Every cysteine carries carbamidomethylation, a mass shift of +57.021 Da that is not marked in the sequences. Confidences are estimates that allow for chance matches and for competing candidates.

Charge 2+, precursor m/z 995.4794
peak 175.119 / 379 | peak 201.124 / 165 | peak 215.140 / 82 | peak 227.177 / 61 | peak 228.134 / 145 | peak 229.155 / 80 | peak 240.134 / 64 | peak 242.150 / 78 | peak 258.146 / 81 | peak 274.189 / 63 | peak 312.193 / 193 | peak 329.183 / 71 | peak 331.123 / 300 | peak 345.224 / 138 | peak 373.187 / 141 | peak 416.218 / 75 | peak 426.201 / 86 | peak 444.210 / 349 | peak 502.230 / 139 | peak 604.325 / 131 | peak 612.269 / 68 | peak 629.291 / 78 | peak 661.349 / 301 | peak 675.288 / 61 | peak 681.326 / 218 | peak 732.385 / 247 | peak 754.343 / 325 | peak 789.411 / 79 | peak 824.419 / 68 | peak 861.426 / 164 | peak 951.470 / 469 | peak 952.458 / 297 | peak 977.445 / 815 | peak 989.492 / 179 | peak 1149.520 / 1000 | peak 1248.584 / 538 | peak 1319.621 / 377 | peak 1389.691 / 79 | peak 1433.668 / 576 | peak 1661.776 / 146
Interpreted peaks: 1149.520 y10 | 1433.668 y13 | 1248.584 y11 | 175.119 y1 | 1319.621 y12 | 444.210 b5 | 661.349 y6 | 732.385 y7 | 989.492 y9 | 201.124 b2 | 861.426 y8 | 1661.776 y15 | 228.134 int(IN) | 345.224 y3 | 604.325 y5 | 426.201 b5-H2O | 258.146 b3 | 416.218 a5 | 329.183 b4 | 824.419 b9-NH3 | 240.134 b3-H2O | 274.189 y2
Peptide: ISGADINAVCQEAGMQAVR
Estimated confidence: 90%
Theoretical neutral mass: 1988.9408 Da | Bond coverage: 16 of 18 | Protein: 26S proteasome regulatory subunit 6B (NEMVEDRAFT_v1g236753, A7RYL2) | Organism: Nematostella vectensis | Neutral mass: 1988.944 Da | Residues whose order the peaks leave open: I1-S2, M15-Q16

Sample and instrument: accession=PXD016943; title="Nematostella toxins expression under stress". Species sampled: Nematostella vectensis. Sample details: material: whole polyps (3 females pooled); strain: North Carolina population; treatment: control (20 °C, normal conditions). The proteins underwent trypsin digestion. For these measurements the instrument was Q Exactive and fragmentation was done by HCD.